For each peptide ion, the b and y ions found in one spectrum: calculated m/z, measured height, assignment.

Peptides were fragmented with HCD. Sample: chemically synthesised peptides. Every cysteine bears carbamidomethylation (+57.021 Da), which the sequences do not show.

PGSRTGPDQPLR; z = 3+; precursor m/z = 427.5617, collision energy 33
175.12 11 y(1)
193.13 5 y(3) 2+
278.65 3 b(6) 2+
384.69 11 b(8) 2+
385.26 19 y(3)
448.71 6 b(9) 2+
513.31 17 y(4)
556.28 5 b(6)
563.80 9 y(10) 2+
592.31 100 y(11) 2+
628.34 4 y(5)
768.36 8 b(8)
782.42 3 y(7)
883.46 3 y(8)

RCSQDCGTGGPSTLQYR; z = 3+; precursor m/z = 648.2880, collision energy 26
159.07 1 b(2) 2+
175.12 3 y(1)
324.13 1 b(5) 2+
338.18 4 y(2)
432.66 2 b(7) 2+
432.73 28 y(7) 2+
466.24 8 y(3)
483.18 7 b(8) 2+
489.75 3 y(9) 2+
511.69 1 b(9) 2+
532.23 5 b(4)
540.20 5 b(10) 2+
540.28 2 y(10) 2+
579.32 8 y(4)
647.26 10 b(5)
648.80 100 y(12) 2+
680.37 7 y(5)
767.40 7 y(6)
807.29 6 b(6)
864.31 6 b(7)
864.46 26 y(7)
921.48 12 y(8)
965.36 7 b(8)
978.50 20 y(9)
1022.38 8 b(9)
1079.40 13 b(10)
1136.57 2 y(11)

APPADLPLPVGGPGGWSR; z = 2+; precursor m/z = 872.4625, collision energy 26
169.10 5 b(2)
262.15 1 y(2)
266.15 3 b(3)
337.19 2 b(4)
452.21 5 b(5)
485.25 1 y(10) 2+
565.30 20 b(6)
590.32 1 y(12) 2+
646.86 1 y(13) 2+
659.33 1 y(6)
662.35 1 b(7)
716.35 1 y(7)
773.37 3 y(8)
775.43 6 b(8)
788.42 5 y(16) 2+
836.94 18 y(17) 2+
872.49 100 b(9)
969.49 15 y(10)
971.56 2 b(10)
1028.58 1 b(11)
1082.57 1 y(11)
1085.60 1 b(12)
1179.63 30 y(12)
1292.71 4 y(13)
1407.74 2 y(14)
1478.78 1 y(15)
1575.83 7 y(16)